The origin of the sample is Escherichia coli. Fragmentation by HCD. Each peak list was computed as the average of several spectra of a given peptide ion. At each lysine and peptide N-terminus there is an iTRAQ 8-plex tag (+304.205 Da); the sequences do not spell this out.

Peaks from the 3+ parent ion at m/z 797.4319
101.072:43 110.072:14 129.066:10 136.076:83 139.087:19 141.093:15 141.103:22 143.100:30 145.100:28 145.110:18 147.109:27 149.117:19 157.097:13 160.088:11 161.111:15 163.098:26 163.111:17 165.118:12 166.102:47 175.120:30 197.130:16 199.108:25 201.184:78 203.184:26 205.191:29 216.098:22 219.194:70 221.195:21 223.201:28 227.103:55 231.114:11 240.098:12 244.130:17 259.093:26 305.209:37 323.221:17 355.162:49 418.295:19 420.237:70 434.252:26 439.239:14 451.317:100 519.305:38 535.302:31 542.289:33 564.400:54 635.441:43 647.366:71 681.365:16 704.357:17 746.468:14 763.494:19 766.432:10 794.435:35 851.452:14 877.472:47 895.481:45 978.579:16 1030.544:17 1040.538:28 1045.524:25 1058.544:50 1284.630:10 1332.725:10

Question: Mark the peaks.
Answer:
  451.317 y1+
  564.400 y2+
  635.441 y3+
  763.494 y4+
  978.579 y6+
  1332.725 y9+
  420.237 b1+
  519.305 b2+
  647.366 b3+
  794.435 b4+
  895.481 b5+
  1058.544 b6+
  1284.630 b8+
  746.468 y4-NH3+
  877.472 b5-H2O+
  1040.538 b6-H2O+
  766.432 a4+
  1030.544 a6+
  355.162 internal PEQ
  101.072 imm. Q
  136.076 imm. Y
  305.209 whole tag

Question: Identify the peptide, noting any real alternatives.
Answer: DVQFTYPEQSQQALK
P(correct): 99%

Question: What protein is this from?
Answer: Glutathione/L-cysteine transport system ATP-binding/permease protein CydC (cydC, P23886), residues 343 to 357.